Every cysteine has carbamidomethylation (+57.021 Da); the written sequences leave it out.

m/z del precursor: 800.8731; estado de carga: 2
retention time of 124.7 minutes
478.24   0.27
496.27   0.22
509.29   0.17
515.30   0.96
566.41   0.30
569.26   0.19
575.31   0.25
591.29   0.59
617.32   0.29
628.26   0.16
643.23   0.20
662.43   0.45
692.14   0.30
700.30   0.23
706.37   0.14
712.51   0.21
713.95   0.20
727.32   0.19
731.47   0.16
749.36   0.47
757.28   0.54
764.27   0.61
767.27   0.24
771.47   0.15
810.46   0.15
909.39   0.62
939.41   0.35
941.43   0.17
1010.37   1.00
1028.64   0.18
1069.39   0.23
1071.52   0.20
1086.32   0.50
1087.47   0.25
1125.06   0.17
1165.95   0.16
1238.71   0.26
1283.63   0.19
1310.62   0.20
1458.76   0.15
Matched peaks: 1010.37 -> y9, 515.30 -> y5, 909.39 -> y8, 591.29 -> b6, 749.36 -> y7, 662.43 -> y6, 939.41 -> b9, 478.24 -> b5, 1238.71 -> y11, 731.47 -> y7-H2O
Possible peptides:
1. GYAADITCSFPVN[+0.9840]GK (65%)

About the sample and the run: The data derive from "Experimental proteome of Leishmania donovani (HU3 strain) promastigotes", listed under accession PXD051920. Source organism: Leishmania donovani. Sample details: strain: HU3; material: promastigote cells; time: mid-logarithmic growth phase; medium: RPMI with 10% fetal bovine serum and hemin. The protein sample was treated with trypsin for digestion. The spectra were recorded on LTQ Orbitrap Velos. Expect fragment mass errors of up to 0.5 m/z.